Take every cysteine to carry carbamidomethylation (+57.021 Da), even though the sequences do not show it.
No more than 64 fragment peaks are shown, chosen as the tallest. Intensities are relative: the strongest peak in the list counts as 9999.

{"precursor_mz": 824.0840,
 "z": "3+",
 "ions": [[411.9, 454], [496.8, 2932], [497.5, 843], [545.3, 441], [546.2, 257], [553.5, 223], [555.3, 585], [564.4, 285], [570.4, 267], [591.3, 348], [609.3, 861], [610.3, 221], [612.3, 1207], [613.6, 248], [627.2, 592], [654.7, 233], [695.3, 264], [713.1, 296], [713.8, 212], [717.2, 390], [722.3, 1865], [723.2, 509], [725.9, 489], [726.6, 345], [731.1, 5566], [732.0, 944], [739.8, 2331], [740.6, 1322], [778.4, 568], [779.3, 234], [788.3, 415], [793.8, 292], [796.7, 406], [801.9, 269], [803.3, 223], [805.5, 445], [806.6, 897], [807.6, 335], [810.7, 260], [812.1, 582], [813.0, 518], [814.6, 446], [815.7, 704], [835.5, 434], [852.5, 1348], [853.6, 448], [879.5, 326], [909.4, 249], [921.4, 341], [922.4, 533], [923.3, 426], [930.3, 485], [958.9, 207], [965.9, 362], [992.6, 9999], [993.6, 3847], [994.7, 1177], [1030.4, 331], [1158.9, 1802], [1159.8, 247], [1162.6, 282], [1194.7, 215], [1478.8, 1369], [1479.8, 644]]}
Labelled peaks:
555.3	y5
612.3	y6
879.5	y9
992.6	y10
496.8	y10²⁺
1162.6	y12
695.3	y14²⁺
1158.9	y25²⁺
909.4	b11
1194.7	b14
1478.8	b17
739.8	b17²⁺
731.1	b17-H2O²⁺
993.6	y10 13C
1479.8	b17 13C
Possible peptides:
* GPP(ox)GSAGAPGK(ox)DGLNGLP(ox)GPIGP(ox)P(ox)GPR	speculative
* GPP(ox)GSAGAPGK(ox)DGLNGLP(ox)GPIGP(ox)PGP(ox)R	speculative
* GPP(ox)GSAGAPGK(ox)DGLNGLP(ox)GPIGPP(ox)GP(ox)R	speculative
* GP(ox)PGSAGAPGK(ox)DGLNGLP(ox)GPIGP(ox)P(ox)GPR	speculative
Positional isomers that this scan does not fully resolve.

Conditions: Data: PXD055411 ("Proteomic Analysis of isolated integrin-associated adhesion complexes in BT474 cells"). Sample from Homo sapiens. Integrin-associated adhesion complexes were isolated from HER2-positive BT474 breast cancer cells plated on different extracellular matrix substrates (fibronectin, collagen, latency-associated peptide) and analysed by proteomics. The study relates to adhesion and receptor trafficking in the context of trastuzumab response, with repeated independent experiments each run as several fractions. Conditions of this sample: strain: BT474; material: isolated integrin-associated adhesion complexes. The experiment used LTQ FT as its mass spectrometer. Fragment tolerance: 0.5 m/z.